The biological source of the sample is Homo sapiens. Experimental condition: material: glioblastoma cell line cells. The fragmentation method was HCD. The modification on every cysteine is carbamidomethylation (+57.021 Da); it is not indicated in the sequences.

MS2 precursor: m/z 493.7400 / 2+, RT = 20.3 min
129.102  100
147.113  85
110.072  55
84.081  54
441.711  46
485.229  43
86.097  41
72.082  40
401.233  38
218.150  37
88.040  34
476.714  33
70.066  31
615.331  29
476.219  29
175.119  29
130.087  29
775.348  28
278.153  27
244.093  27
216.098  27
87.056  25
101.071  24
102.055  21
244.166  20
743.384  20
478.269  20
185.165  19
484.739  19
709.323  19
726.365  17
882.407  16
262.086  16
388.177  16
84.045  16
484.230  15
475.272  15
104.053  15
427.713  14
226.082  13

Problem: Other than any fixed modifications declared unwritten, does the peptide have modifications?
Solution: None.

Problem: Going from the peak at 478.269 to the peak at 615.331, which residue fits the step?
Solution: The gap is 137.062, which matches histidine (H), residue mass 137.059.

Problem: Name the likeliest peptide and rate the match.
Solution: NEQHTVMK [99%]

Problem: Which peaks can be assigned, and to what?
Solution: 129.102 y1-H2O, 147.113 y1, 110.072 imm(H), 84.081 imm(K-NH3), 485.229 prec-NH3^2+, 72.082 imm(V), 615.331 y5, 130.087 y1-NH3, 278.153 y2, 244.093 b2, 216.098 a2, 87.056 a1, 101.071 imm(Q), 102.055 imm(E), 743.384 y6, 478.269 y4, 484.739 prec-H2O^2+, 709.323 b6, 726.365 y6-NH3, 84.045 imm(E-H2O), 104.053 imm(M), 427.713 y7-H2O^2+, 226.082 b2-H2O

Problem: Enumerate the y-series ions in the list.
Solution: y1, y2, y4, y5 and y6.

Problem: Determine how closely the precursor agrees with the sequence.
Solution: The computed m/z is 493.7398; the error is therefore +0.3 ppm.